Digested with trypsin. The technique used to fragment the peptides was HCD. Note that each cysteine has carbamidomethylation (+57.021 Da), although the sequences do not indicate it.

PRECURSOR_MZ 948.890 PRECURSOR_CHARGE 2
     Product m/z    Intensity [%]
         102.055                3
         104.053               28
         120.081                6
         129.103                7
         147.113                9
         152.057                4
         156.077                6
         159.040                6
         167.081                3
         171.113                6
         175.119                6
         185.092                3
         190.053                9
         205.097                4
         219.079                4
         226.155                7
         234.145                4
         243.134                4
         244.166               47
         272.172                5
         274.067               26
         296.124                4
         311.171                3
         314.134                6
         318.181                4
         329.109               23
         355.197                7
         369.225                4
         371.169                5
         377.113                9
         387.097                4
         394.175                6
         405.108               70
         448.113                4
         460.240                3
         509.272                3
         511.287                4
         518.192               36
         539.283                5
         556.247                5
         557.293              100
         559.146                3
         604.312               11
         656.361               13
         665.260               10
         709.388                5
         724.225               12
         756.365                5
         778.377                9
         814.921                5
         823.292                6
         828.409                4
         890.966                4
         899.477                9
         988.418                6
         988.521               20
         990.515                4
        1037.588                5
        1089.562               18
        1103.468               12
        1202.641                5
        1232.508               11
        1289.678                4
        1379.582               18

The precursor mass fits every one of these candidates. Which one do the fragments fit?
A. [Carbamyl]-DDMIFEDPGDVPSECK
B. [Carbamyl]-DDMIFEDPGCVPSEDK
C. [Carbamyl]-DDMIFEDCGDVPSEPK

Option C: [Carbamyl]-DDMIFEDCGDVPSEPK.

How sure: very high, 99%
Peak labels:
Imm-E 102.055
Imm-M 104.053
Imm-F 120.081
y(1)-H2O+ 129.103
y(1)+ 147.113
b(1)+ 159.040
int PS-H2O 167.081
int PS 185.092
y(2)-H2O+ 226.155
y(2)+ 244.166
b(2)+ 274.067
int PSE-H2O 296.124
int PSE 314.134
y(3)-H2O+ 355.197
a(3)+ 377.113
b(3)-H2O+ 387.097
b(3)+ 405.108
int DCGD 448.113
y(4)+ 460.240
b(4)+ 518.192
y(5)-H2O+ 539.283
y(5)+ 557.293
y(6)+ 656.361
b(5)+ 665.260
y(8)+ 828.409
y(10)+ 1103.468
y(11)+ 1232.508
y(12)+ 1379.582